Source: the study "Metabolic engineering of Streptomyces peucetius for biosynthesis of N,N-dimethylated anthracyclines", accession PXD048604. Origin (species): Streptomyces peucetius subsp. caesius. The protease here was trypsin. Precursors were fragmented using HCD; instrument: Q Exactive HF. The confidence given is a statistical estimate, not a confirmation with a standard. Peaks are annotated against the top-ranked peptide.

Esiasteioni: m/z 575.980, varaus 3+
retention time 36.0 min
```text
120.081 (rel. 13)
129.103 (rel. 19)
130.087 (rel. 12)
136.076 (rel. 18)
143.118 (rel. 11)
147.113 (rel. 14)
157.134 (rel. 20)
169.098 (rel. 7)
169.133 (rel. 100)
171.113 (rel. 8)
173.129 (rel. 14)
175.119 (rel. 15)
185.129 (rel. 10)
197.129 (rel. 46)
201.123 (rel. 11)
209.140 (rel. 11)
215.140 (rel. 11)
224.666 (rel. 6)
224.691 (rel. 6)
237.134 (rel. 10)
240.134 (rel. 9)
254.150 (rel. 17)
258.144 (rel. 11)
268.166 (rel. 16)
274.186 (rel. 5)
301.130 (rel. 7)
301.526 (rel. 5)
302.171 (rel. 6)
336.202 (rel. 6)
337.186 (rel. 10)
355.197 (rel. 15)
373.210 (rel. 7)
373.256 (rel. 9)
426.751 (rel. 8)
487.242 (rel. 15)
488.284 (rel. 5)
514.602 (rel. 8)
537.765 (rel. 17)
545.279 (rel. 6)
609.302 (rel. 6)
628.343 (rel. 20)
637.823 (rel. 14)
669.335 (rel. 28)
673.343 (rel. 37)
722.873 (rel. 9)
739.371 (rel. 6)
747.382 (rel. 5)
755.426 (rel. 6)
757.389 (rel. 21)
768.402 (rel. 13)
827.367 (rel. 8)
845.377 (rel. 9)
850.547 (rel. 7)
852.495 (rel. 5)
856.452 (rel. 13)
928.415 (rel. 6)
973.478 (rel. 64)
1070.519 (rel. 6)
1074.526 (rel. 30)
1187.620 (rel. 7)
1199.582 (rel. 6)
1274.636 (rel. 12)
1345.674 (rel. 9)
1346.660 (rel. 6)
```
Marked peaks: y1 +K = 147.11; y6 = 747.38; y8 +PE = 973.48; y8++ = 487.24; y9 +T = 1074.53; y9++ = 537.77; y10 +I = 1187.62; y11 +S = 1274.64; y11++ = 637.82; y12 +A = 1345.67; y12++ = 673.34; y13++ +V = 722.87; y14+++ +P = 514.60; b2 +IA = 185.13; y1-H2O = 129.10; y1-NH3 = 130.09; y2-H2O = 258.14; a2 = 157.13; internal-APV = 268.17; internal-SIT = 302.17; internal-PVAS = 355.20; internal-ASIT = 373.21
Peptide call: IAPVASITPERPSMEK (prob. 99%)
Chemical formula: C75H128N20O24S
Calculated monoisotopic mass: 1724.9131 Da
Matched intensity: 40%
Cleavages seen: 9 of 15
Measured neutral mass: 1724.918 Da
Order not shown by the fragments: I1-A2, P9-E10, R11-E15